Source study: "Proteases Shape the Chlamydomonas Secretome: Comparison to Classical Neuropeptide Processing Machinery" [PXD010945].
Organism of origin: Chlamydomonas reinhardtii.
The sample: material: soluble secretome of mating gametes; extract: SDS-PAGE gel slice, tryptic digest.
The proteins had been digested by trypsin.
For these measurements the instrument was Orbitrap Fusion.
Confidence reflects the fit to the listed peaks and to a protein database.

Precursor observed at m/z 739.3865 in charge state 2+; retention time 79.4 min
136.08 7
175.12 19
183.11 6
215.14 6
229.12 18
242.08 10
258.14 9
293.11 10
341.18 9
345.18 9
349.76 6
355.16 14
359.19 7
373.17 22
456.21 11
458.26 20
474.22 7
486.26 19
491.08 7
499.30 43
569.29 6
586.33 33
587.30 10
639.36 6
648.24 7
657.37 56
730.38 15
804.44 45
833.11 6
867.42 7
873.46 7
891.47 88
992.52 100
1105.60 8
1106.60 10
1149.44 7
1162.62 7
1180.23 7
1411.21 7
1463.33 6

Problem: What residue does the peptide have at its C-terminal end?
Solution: It is arginine (R).

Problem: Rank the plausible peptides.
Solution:
  LDSGLTSFASGPAVR (very high)

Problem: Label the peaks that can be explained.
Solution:
| m/z | ion |
|---|---|
| 992.52 | y(10) |
| 891.47 | y(9) |
| 657.37 | y(7) |
| 804.44 | y(8) |
| 499.30 | y(5) |
| 586.33 | y(6) |
| 373.17 | b(4) |
| 458.26 | a(5) |
| 486.26 | b(5) |
| 175.12 | y(1) |
| 229.12 | b(2) |
| 730.38 | precursor-H2O++ |
| 355.16 | b(4)-H2O |
| 587.30 | b(6) |
| 1106.60 | y(11) M+1 |
| 345.18 | a(4) |
| 258.14 | int(SGL) |
| 1105.60 | y(11) |
| 359.19 | int(SGLT) |
| 1162.62 | y(12) |
| 873.46 | y(9)-H2O |
| 215.14 | int(LT) |
| 569.29 | b(6)-H2O |
| 639.36 | y(7)-H2O |